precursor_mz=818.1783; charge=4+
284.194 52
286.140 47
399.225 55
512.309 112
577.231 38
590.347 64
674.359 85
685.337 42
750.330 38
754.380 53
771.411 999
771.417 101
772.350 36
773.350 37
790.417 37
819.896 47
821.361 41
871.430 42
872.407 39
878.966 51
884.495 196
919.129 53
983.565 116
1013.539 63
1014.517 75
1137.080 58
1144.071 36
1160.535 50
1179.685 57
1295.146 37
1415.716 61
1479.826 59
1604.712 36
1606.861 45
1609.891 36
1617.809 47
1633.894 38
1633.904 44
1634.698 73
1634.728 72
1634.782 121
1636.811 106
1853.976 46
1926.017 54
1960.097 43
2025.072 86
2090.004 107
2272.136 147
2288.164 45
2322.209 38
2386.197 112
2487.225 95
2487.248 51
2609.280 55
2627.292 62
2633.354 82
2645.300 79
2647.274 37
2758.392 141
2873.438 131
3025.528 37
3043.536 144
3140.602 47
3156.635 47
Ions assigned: 284.19 = b3, 286.14 = internal GID, 399.23 = internal IGID, 512.31 = b5, 590.35 = y11^2, 674.36 = y6, 754.38 = y7-17, 771.41 = y7, 983.57 = y9, 1144.07 = b22^2, 1179.69 = y11, 1415.72 = b14, 1479.83 = y14, 1926.02 = y18, 2025.07 = y19, 2272.14 = y21, 2322.21 = b23-64, 2386.20 = b23, 2487.23 = y23, 2627.29 = y25-18, 2645.30 = y25, 2758.39 = y26, 2873.44 = y27, 3025.53 = y29-18, 3043.54 = y29, 3156.64 = y30
ID: IIGIDLGTTNSC[Carbamidomethyl]VAVM[Oxidation]EGKDPVVIPNAEGKR
Confidence: high, 99%
Alternative assignments: none close
Modifications: carbamidomethylation on C12 and oxidation on M16; Formula: C139H237N39O47S2; Theoretical neutral mass: 3268.6795 Da; Precursor mass error: +1.4 ppm; Matched intensity: 57%; Cleavages seen: 17 of 30; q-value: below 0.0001; From protein: Chaperone protein DnaK (dnaK, A0A3M7LBM4); Residues: 4-34; Measured neutral mass: 3268.684 Da; Order taken from the database: G7-T8, T9-N10, S11-C12, V15-E17, G18-D20, P21-V22, N26-R31

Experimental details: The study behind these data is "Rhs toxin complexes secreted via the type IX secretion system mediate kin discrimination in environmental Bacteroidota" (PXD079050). The sample was obtained from Chryseobacterium nematophagum. Sample conditions: material: culture supernatant (secreted proteins); time: overnight culture; extract: TCA precipitation. Peptides were produced with trypsin as the protease. Mass spectrometer: timsTOF HT.